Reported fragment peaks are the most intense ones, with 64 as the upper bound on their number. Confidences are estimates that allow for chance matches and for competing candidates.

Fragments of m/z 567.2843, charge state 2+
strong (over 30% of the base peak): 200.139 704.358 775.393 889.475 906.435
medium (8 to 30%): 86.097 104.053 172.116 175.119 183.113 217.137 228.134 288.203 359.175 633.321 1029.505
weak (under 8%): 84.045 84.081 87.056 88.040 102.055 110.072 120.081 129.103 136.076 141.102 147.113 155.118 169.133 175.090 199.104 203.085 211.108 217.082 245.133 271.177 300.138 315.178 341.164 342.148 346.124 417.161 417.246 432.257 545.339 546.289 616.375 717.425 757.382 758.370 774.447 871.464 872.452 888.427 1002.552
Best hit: NLMAASEELR
Estimated probability: 0.99
Theoretical neutral mass: 1132.5547 Da | Precursor mass error: -0.5 ppm | Bonds covered: 8 of 9 | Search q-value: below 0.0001
Fragment annotation: y1 +R 175.119 | y2 +L 288.203 | y3 +E 417.246 | y4 +E 546.289 | y5 +S 633.321 | y6 +A 704.358 | y7 +A 775.393 | y8 +M 906.435 | b2 +NL 228.134 | b3 +M 359.175 | y2-NH3 271.177 | y7-H2O 757.382 | y7-NH3 758.370 | y8-H2O 888.427 | b2-NH3 211.108 | b3-H2O 341.164 | b3-NH3 342.148 | a1 87.056 | a2 200.139 | int MA-CO 175.090 | int MA 203.085 | int SE 217.082 | int LM-CO 217.137 | int LM 245.133 | int SEE 346.124 | int ASEE 417.161 | immonium E-H2O 84.045 | immonium L/I 86.097 | immonium E 102.055 | immonium M 104.053

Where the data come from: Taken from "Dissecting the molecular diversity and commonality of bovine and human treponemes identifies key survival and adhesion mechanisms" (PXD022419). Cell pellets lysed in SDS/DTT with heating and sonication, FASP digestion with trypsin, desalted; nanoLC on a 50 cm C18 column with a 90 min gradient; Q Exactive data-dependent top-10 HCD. Experimental condition: organism: Treponema phagedenis; material: cell pellet. Protease used: trypsin. Spectrometer: Q Exactive.